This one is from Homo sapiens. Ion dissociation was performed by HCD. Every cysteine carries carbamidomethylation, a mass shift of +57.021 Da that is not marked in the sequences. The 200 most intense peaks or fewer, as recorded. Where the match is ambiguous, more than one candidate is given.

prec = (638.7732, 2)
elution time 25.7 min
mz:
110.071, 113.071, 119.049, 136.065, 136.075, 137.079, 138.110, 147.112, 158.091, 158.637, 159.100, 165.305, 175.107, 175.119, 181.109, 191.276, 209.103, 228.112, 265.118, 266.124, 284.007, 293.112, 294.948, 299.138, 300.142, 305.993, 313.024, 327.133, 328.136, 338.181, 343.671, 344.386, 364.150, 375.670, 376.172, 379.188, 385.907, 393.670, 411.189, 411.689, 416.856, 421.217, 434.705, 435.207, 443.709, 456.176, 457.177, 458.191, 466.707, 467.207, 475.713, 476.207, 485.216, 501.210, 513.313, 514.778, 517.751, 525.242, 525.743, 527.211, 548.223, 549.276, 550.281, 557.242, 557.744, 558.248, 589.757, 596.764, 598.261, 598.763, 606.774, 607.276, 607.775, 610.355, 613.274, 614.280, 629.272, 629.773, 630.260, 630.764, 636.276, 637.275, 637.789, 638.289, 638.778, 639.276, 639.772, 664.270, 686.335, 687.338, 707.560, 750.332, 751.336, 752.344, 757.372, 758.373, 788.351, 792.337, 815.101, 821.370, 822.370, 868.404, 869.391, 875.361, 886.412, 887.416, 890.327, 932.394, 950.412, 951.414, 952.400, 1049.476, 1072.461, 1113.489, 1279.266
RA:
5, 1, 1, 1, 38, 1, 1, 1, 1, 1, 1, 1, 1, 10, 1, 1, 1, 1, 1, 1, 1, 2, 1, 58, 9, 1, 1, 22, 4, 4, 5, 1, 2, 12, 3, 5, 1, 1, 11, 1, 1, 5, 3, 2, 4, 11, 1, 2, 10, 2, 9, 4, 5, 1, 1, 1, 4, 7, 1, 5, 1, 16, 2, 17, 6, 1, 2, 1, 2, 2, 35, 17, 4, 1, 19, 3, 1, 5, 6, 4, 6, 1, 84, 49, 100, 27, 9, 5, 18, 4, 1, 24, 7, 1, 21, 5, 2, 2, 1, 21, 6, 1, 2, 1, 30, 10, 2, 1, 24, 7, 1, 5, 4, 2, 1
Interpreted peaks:
m/z 175.119: y1
m/z 338.181: y2
m/z 485.216: y3
m/z 613.274: y4
m/z 750.332: y5
m/z 375.670: y5²⁺
m/z 821.370: y6
m/z 411.189: y6²⁺
m/z 950.412: y7
m/z 475.713: y7²⁺
m/z 557.242: y8²⁺
m/z 327.133: b2
m/z 456.176: b3
m/z 527.211: b4
m/z 664.270: b5
m/z 792.337: b6
m/z 158.091: y1-NH3
m/z 421.217: y3-CH4SO
m/z 467.207: y3-H2O
m/z 549.276: y4-CH4SO
m/z 686.335: y5-CH4SO
m/z 343.671: y5-CH4SO²⁺
m/z 757.372: y6-CH4SO
m/z 379.188: y6-CH4SO²⁺
m/z 886.412: y7-CH4SO
m/z 932.394: y7-H2O
m/z 443.709: y7-CH4SO²⁺
m/z 466.707: y7-H2O²⁺
m/z 1049.476: y8-CH4SO
m/z 525.242: y8-CH4SO²⁺
m/z 875.361: b7-CH4SO
m/z 299.138: a2
m/z 636.276: a5
m/z 606.774: p-CH4SO²⁺
m/z 629.773: p-H2O²⁺
m/z 630.260: p-NH3²⁺
m/z 181.109: int(AH-CO)
m/z 209.103: int(AH)
m/z 265.118: int(YE-CO)
m/z 266.124: int(HQ)
m/z 293.112: int(YE)
m/z 364.150: int(YEA)
m/z 501.210: int(YEAH)
m/z 110.071: imm H
m/z 136.075: imm Y
m/z 137.079: imm Y 13C
m/z 300.142: a2 13C
m/z 328.136: b2 13C
m/z 376.172: y5²⁺ 13C
m/z 411.689: y6²⁺ 13C
m/z 457.177: b3 13C
m/z 525.743: y8-CH4SO²⁺ 13C
m/z 550.281: y4-CH4SO 13C
m/z 557.744: y8²⁺ 13C
m/z 558.248: y8²⁺ 13C2
m/z 607.276: p-CH4SO²⁺ 13C
m/z 607.775: p-CH4SO²⁺ 13C2
m/z 614.280: y4 13C
m/z 630.764: p-NH3²⁺ 13C
m/z 637.275: a5 13C
m/z 687.338: y5-CH4SO 13C
m/z 751.336: y5 13C
m/z 752.344: y5 13C2
m/z 758.373: y6-CH4SO 13C
m/z 822.370: y6 13C
m/z 887.416: y7-CH4SO 13C
m/z 951.414: y7 13C
Proposed peptides:
  YYEAHQM[+15.9949]YR (confidence 0.99)
Formula: C57H77N15O17S; Share of listed intensity explained: 64%; Measured neutral mass: 1275.532 Da